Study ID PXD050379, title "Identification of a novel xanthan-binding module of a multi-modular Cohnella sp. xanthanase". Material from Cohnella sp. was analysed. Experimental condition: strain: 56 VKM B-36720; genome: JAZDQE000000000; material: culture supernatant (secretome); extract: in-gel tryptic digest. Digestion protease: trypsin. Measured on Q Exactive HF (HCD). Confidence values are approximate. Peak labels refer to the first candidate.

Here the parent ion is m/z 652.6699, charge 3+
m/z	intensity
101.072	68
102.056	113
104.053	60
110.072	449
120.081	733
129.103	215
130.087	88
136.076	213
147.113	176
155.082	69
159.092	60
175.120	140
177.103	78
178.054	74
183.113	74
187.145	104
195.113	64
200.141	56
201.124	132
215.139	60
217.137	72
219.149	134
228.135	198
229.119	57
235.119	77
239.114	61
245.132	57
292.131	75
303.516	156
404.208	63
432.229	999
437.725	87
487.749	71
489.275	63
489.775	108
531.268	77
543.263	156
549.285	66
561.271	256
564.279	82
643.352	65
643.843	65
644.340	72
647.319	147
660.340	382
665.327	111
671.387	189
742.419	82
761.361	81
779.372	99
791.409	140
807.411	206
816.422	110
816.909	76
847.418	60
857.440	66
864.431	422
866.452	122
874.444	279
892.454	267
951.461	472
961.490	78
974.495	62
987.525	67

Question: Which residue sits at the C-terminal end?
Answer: The residue is lysine (K).

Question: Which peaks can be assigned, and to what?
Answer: 147.113 y1 | 432.229 y4 | 561.271 y5 | 660.340 y6 | 807.411 y7 | 404.208 y7^2 | 864.431 y8 | 951.461 y9 | 228.135 b2 | 549.285 b5 | 791.409 b7 | 892.454 b8 | 129.103 y1-H2O | 130.087 y1-NH3 | 543.263 y5-H2O | 531.268 b5-H2O | 874.444 b8-H2O | 437.725 b8-H2O^2 | 987.525 b9-H2O | 200.141 a2 | 155.082 int PG | 183.113 int SL-H2O | 187.145 int TL-CO | 201.124 int SL | 215.139 int TL | 229.119 int VE | 235.119 int PH | 292.131 int SGF | 564.279 int PHSLE | 665.327 int PHSLET | 102.056 imm. E | 104.053 imm. M | 110.072 imm. H | 120.081 imm. F

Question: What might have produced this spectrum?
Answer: INPHSLETLSGFVEPGMK
Confidence: secure, 99%
Could also be: none found

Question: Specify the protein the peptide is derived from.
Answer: Glutamine--tRNA ligase (glnS, A0ABT6TI55, Cohnella hashimotonis), residues 498 to 515.

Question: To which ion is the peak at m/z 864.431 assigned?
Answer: m/z 864.431 = y8; the last 8 residues (GFVEPGMK), charge 1+.